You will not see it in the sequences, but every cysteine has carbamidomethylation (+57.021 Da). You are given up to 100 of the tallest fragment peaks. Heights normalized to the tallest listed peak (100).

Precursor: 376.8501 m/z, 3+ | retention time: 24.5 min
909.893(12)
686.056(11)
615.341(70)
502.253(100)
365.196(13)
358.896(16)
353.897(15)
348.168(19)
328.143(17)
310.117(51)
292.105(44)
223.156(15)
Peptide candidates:
- GFGDHIHW[+3.9949]R - about even, 40%
- something else - about even, 60%
Precursor neutral mass: 1127.528 Da
Ions assigned: 365.196 = y2+; 502.253 = y3+; 615.341 = y4+; 348.168 = y2-NH3+; 310.117 = int GDH; 328.143 = int HW[+3.9949]

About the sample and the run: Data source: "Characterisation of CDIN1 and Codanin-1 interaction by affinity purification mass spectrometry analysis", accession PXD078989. Species: Homo sapiens. Sample details: strain: HUDEP-2. The digest was prepared with trypsin. Setup: Q Exactive, HCD.